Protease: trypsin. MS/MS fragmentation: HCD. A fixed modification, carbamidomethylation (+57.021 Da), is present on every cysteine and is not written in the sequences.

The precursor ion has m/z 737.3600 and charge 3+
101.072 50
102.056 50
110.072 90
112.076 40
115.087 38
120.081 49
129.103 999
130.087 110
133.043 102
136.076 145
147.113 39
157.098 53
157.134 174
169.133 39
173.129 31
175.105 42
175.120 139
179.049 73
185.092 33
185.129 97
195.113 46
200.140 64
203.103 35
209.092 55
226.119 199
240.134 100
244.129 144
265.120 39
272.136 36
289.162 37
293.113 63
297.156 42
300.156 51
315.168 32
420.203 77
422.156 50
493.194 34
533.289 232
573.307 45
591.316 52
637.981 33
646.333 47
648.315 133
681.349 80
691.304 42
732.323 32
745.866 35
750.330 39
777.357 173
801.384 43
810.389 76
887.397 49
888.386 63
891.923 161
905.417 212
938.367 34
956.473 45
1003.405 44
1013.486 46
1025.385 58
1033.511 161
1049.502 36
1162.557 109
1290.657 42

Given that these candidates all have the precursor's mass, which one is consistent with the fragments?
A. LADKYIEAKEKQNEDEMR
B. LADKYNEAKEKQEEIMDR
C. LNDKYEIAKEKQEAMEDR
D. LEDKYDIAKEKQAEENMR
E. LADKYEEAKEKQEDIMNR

E

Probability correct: 0.90
Ions assigned:
mz,ion
175.120,y1
289.162,y2
420.203,y3
533.289,y4
648.315,y5
777.357,y6
905.417,y7
1033.511,y8
1162.557,y9
1290.657,y10
681.349,y11²⁺
745.866,y12²⁺
810.389,y13²⁺
891.923,y14²⁺
1013.486,y16²⁺
185.129,b2
300.156,b3
591.316,b5
272.136,y2-NH3
887.397,y7-H2O
888.386,y7-NH3
801.384,y13-H2O²⁺
573.307,b5-H2O
157.134,a2
200.140,AK internal
244.129,DK internal
265.120,YE-CO internal
293.113,YE internal
315.168,ADK internal
422.156,YEE internal
493.194,YEEA internal
101.072,Imm-Q
102.056,Imm-E
136.076,Imm-Y